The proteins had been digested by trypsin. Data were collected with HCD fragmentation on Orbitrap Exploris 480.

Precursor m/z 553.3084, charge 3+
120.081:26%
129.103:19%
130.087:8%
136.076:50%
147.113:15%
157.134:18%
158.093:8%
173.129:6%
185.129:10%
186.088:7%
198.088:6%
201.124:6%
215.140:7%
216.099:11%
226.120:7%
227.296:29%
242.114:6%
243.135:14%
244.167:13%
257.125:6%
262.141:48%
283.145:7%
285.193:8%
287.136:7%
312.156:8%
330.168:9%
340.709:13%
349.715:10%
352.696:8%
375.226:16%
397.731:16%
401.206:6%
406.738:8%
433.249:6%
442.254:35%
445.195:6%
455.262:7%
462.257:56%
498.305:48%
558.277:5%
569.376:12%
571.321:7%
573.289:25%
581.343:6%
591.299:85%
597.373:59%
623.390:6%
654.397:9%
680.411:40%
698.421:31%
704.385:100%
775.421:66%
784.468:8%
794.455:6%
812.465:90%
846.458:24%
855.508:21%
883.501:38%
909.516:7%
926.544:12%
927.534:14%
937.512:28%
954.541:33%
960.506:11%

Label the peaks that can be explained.
129.103 [y1-H2O+] | 130.087 [y1-NH3+] | 147.113 [y1+] | 157.134 [internal AI-CO] | 158.093 [internal NA-CO] | 173.129 [internal VT-CO] | 185.129 [internal AI] | 186.088 [internal NA] | 198.088 [internal TN-H2O] | 201.124 [internal VT] | 215.140 [internal IE-CO] | 216.099 [internal TN] | 243.135 [internal IE] | 257.125 [internal NAA] | 262.141 [y2+] | 287.136 [internal TNA] | 312.156 [internal EVT-H2O] | 330.168 [internal EVT] | 340.709 [b6-H2O++] | 349.715 [b6++] | 352.696 [y6++] | 375.226 [y3+] | 397.731 [b7-H2O++] | 401.206 [internal AIES] | 406.738 [b7++] | 433.249 [b8-H2O++] | 442.254 [b8++] | 445.195 [internal ESLD] | 462.257 [y4+] | 498.305 [b4+] | 569.376 [a5+] | 573.289 [y5-H2O+] | 591.299 [y5+] | 597.373 [b5+] | 680.411 [b6-H2O+] | 698.421 [b6+] | 704.385 [y6+] | 775.421 [y7+] | 784.468 [a7+] | 794.455 [b7-H2O+] | 812.465 [b7+] | 846.458 [y8+] | 855.508 [a8+] | 883.501 [b8+] | 926.544 [a9+] | 937.512 [b9-NH3+] | 954.541 [b9+] | 960.506 [y9+]

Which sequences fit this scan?
LRVEVTNAAIESLDK
Estimated confidence: 99%

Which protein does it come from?
Phragmoplastin DRP1A (DRP1A, P42697), residues 453 to 467; it is shared, with other genes numbering 1.

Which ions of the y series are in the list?
y1, y2, y3, y4, y5, y6, y7, y8 and y9.

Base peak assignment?
Assignment for m/z 704.385: y6+, i.e. the last 6 residues (IESLDK), charge 1+.

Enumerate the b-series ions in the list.
b4, b5, b6, b7, b8 and b9.